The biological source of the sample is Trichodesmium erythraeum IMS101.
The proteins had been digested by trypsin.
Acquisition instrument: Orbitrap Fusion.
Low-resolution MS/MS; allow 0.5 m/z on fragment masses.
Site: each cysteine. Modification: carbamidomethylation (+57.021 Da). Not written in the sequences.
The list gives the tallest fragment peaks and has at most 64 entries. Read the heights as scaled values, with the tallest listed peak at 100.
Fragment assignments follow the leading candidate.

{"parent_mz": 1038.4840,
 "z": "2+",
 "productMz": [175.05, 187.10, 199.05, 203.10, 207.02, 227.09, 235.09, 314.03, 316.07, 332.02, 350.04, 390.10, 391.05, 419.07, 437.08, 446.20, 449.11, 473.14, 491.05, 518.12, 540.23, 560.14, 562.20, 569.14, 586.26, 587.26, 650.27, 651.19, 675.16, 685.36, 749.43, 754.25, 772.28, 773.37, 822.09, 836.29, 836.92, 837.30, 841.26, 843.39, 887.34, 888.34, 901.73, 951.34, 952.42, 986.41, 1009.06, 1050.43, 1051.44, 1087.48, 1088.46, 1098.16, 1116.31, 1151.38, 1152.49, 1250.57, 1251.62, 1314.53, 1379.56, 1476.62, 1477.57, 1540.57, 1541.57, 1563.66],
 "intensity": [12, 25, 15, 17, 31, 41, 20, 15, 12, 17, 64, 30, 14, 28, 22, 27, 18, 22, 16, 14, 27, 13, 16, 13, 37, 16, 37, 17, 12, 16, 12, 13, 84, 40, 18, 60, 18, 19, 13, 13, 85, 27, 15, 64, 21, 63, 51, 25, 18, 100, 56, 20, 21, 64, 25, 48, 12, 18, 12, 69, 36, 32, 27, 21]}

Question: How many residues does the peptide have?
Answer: The peptide is 19 residues long.

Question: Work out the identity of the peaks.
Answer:
y1	175.05
y4	446.20
y6	650.27
y7	749.43
y8	836.29
y9	951.34
y10	1050.43
y11	1151.38
y12	1314.53
y14	1540.57
b2	187.10
b4	449.11
b3-H2O	316.07
b5-H2O	518.12
y6 iso1	651.19
y9 iso1	952.42
y10 iso1	1051.44
y11 iso1	1152.49
y14 iso1	1541.57

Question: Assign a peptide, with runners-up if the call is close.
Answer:
- VSFDSPEYTVDSVGM[Oxidation]GTLR: 99%